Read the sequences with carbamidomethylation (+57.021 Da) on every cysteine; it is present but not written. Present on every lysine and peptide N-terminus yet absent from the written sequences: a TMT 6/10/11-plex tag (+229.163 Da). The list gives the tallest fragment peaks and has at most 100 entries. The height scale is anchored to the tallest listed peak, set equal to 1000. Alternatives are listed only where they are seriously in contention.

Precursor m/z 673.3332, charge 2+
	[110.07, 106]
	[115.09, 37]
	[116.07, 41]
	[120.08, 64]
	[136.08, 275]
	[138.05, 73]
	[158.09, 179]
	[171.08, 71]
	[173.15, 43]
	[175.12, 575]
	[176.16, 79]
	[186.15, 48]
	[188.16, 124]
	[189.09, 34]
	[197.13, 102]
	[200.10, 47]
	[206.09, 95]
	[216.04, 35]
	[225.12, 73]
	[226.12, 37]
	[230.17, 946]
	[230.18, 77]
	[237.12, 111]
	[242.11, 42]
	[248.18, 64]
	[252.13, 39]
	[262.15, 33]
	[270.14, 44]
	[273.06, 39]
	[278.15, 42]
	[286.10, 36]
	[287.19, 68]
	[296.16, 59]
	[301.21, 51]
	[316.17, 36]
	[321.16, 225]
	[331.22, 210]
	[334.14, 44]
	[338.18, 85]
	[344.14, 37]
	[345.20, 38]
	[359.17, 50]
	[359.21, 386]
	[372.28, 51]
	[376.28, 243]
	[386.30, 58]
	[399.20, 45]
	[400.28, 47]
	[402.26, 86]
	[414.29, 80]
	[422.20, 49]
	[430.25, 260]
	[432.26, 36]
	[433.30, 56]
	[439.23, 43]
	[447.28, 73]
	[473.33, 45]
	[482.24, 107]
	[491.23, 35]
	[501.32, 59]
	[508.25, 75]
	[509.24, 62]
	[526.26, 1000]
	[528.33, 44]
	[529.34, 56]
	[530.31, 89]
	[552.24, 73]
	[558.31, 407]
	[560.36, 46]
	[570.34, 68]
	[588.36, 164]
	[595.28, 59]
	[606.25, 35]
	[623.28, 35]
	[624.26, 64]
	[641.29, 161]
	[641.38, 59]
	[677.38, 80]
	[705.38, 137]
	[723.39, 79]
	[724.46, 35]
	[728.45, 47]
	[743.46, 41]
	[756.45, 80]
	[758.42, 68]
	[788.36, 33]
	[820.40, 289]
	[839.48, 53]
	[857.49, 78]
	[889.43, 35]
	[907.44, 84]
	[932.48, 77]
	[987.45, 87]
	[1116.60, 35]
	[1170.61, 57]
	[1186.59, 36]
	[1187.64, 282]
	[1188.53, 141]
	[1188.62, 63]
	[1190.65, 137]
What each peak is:
mz,ion
175.12,y1 +R
338.18,y2 +Y
439.23,y3 +T
526.26,y4 +S
641.29,y5 +N[Deamidated]
788.36,y6 +F
987.45,y8 +AQ
359.21,b1 +E
430.25,b2 +A
558.31,b3 +Q
705.38,b4 +F
820.40,b5 +N[Deamidated]
907.44,b6 +S
158.09,y1-NH3
321.16,y2-NH3
422.20,y3-NH3
508.25,y4-H2O
509.24,y4-NH3
623.28,y5-H2O
624.26,y5-NH3
889.43,b6-H2O
331.22,a1
402.26,a2
530.31,a3
677.38,a4
171.08,internal ST-H2O
189.09,internal ST
200.10,internal AQ
120.08,F immonium
136.08,Y immonium
230.17,whole tag
What it could be:
* EAQFN[Deamidated]STYR [99%]
Formula: C56[13C]4H89N14[15N]O20
Mass error: +0.4 ppm
Matched intensity: 57%
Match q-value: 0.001
Neutral mass: 1344.652 Da

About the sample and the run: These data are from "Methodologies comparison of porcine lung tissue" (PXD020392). Taxonomy: Sus scrofa domesticus. Experimental condition: material: lung tissue; tmt mix: control and hydrogen sulfide inhalation lung samples; fraction: fraction 4. The proteins underwent trypsin digestion. MS instrument: Orbitrap Fusion Lumos | fragmentation: HCD.